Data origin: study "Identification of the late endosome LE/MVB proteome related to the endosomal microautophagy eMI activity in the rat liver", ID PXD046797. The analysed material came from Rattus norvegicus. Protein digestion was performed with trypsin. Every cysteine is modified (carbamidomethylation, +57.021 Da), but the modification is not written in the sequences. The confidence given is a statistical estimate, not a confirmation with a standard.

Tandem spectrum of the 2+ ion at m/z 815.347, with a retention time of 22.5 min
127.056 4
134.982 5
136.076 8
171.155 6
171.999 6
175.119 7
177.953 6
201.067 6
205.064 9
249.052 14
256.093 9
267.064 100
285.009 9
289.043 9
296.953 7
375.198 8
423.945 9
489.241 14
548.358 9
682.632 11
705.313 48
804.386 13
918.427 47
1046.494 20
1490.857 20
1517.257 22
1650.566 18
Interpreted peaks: 175.12 y1 +R | 375.20 y3 +AE | 489.24 y4 +N | 705.31 y6 +SE | 804.39 y7 +V | 918.43 y8 +N | 1046.49 y9 +Q | 205.06 b2 +M[+15.9949]G | 256.09 b3-CH4SO | 136.08 Imm-Y
Proposed peptide: M[+15.9949]GDTYQNVSENAER
Probability correct: 0.99
Share of listed intensity explained: 41%
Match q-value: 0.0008
Protein: E3 ubiquitin-protein ligase TRIM21 (Trim21, D4ACF2)
Protein's organism: Rattus norvegicus
Precursor neutral mass: 1628.679 Da
Residues whose order the peaks leave open: M1-G2, D3-Y5, S9-E10, A12-E13